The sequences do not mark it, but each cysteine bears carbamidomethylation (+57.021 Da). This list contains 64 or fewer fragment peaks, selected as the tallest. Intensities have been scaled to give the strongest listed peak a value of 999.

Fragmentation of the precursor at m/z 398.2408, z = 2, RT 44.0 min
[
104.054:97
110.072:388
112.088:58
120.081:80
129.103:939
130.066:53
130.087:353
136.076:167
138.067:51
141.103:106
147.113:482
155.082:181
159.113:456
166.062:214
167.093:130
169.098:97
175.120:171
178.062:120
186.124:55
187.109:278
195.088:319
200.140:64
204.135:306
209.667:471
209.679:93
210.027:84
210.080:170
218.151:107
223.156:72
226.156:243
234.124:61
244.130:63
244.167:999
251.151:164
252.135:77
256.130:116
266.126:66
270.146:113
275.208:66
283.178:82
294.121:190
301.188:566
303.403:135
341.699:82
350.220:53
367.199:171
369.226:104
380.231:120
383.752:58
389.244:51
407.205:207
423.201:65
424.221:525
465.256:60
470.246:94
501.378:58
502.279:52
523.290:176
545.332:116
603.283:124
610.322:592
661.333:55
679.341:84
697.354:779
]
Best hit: IHVVEAK (90%)
Elemental formula: C36H62N10O10; Monoisotopic mass: 794.4650 Da
Peaks accounted for:
  110.072 Imm-H
  129.103 y1-H2O
  130.087 y1-NH3
  147.113 y1
  200.140 y2-H2O
  218.151 y2
  223.156 a2
  251.151 b2
  341.699 y6^2+
  350.220 b3
  545.332 y5

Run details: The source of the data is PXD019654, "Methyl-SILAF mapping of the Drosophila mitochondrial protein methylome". Organism(s): Drosophila melanogaster. Proteins were cut into peptides with trypsin. The peptide ions were fragmented by HCD.